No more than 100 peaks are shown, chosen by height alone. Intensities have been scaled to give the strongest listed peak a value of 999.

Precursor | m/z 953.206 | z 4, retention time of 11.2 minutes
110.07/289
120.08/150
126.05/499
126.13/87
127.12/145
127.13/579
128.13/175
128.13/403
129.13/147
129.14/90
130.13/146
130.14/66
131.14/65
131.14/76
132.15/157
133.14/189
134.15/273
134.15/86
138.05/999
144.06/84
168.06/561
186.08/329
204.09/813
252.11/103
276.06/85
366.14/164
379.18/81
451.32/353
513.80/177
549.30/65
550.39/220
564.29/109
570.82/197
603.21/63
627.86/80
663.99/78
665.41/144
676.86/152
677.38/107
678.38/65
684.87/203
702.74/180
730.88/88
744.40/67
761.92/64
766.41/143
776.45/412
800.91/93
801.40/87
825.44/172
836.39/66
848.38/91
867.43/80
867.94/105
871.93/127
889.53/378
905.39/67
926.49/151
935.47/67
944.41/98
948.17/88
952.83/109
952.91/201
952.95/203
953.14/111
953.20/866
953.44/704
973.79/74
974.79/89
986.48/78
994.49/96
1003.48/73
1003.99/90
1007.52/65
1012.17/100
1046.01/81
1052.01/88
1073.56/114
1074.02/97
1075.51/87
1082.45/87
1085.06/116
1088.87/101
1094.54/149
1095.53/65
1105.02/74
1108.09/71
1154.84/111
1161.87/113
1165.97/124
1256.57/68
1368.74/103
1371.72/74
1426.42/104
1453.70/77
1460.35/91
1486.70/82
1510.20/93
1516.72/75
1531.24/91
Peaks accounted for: imm H 110.07; imm F 120.08; reporter ion 126.13; reporter ion 127.12; reporter ion 127.13; reporter ion 128.13; reporter ion 128.13; reporter ion 129.13; reporter ion 129.14; reporter ion 130.13; reporter ion 130.14; reporter ion 131.14; reporter ion 131.14; reporter ion 132.15; reporter ion 133.14; reporter ion 134.15; reporter ion 134.15; oxonium HexNAc fragment 138.05; oxonium HexNAc fragment 144.06; oxonium HexNAc-2H2O 168.06; oxonium HexNAc-H2O 186.08; oxonium HexNAc 204.09; int HN 252.11; int C[Carbamidomethyl]D 276.06; oxonium HexHexNAc 366.14; y1 451.32; b7++ 513.80; y2 550.39; b3 564.29; b8++ 570.82; y3 665.41; b4 677.38; b4 isotope 678.38; b10++ 684.87; b11++ 766.41; b5 776.45; b12-H2O++ 800.91; y4 825.44; b13++ 867.43; b13++ isotope 867.94; Y2++++ 871.93; b6 889.53; y5 926.49; precursor++++ 952.95; precursor++++ isotope 953.20; b16-H2O++ 994.49; b16++ 1003.48; b16++ isotope 1003.99; y6 1073.56; Y1+++ 1094.54; b20-NH3++ 1256.57; b10 1368.74
Likeliest peptide: [TMTpro]-DGSIVIHNLDYSDN[Glycan:HexNAc2Hex2]GTFTC[Carbamidomethyl]DVK[TMTpro] with an M+1 precursor (0.90)
Modified residues: a TMTpro tag on the N-terminus, an N-glycan of composition HexNAc2Hex2 on N14, carbamidomethylation on C19 and a TMTpro tag on K22 | Matched intensity: 68% | Protein match: Myelin protein P0 (MPZ, P25189) | Protein positions: 109-130 | Organism: Homo sapiens | Observed mass: 3808.795 Da (M+1 peak) | Stretches of unproven order: D1-S3, L9-D10, S12-D13, N14-T16

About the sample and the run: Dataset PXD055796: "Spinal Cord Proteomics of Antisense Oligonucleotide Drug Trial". Sample organism: Homo sapiens. Sample details: run type: fraction series; material: spinal cord tissue; extract: high-pH reversed-phase peptide fraction; fraction: 57. Digestion of the proteins employed trypsin. Acquisition: HCD on Orbitrap Astral.